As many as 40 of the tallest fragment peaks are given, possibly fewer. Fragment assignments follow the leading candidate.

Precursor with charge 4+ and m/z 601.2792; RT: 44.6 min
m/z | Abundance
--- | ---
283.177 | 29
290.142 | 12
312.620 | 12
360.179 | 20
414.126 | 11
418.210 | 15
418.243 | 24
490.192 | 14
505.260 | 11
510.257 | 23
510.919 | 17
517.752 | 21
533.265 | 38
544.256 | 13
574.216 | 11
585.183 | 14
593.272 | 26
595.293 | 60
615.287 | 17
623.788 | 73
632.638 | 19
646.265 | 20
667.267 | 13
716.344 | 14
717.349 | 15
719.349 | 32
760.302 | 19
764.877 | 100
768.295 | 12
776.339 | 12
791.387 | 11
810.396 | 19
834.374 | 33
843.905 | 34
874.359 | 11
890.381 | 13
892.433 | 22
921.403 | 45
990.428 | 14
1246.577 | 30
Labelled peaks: 283.177 internal PGK | 290.142 y2 | 360.179 y5++ | 418.243 y3 | 490.192 b4 | 510.257 y13+++ | 533.265 y4 | 595.293 y16+++ | 615.287 y10-NH3++ | 623.788 y10++ | 716.344 y12++ | 719.349 y5 | 764.877 y13++ | 776.339 b15-NH3++ | 791.387 y14-H2O++ | 834.374 y6 | 843.905 y15++ | 874.359 b8 | 892.433 y16++ | 921.403 y7 | 1246.577 y10
Candidate: NPYDEPSAPGKPEVSDWDKDR
ID confidence: confident, 99%
Formula: C104H152N28O38
Matched intensity: 69%
Cleavages seen: 12 of 20
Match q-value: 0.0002
Order taken from the database: N1-D4, S7-A8, G10-K11, P12-V14, D20-R21

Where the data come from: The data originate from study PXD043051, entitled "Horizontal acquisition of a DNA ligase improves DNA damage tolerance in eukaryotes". The biological source of the sample is Adineta vaga. Digest: trypsin. Spectra from timsTOF Pro.